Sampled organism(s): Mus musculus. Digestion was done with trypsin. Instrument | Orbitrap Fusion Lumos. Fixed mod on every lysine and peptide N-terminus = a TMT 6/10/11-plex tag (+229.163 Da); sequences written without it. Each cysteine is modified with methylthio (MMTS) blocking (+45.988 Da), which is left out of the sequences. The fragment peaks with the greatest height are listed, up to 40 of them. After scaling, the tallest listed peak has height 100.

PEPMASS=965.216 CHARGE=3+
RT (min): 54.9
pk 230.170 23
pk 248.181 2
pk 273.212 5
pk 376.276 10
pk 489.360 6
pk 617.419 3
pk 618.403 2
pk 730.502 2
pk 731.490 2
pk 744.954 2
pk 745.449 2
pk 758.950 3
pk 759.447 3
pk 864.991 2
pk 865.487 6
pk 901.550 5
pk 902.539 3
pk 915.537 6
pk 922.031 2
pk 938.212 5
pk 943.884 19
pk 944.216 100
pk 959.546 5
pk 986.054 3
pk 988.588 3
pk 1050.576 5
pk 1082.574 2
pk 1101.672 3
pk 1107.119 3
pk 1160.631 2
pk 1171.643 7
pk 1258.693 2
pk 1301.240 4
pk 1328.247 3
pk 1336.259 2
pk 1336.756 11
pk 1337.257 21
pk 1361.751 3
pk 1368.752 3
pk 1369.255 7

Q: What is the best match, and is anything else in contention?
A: AQKDEEKM[+15.9949]EIQ[+0.9840]EIQLK
Confidence: good, 90%
Could also be: AQKDEEKM[+15.9949]EIQEIQ[+0.9840]LK (speculative, 5%)
The site of the modification is ambiguous.

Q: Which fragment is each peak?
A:
| m/z | ion |
|---|---|
| 230.170 | tag ion |
| 273.212 | a1 |
| 376.276 | y1 |
| 489.360 | y2 |
| 617.419 | y3 |
| 730.502 | y4 |
| 758.950 | b7^2+ |
| 759.447 | b7^2+ iso1 |
| 901.550 | b4 |
| 943.884 | p-CH4SO^3+ |
| 959.546 | p-NH3^3+ |
| 988.588 | y6 |
| 1082.574 | b12^2+ |
| 1101.672 | y7 |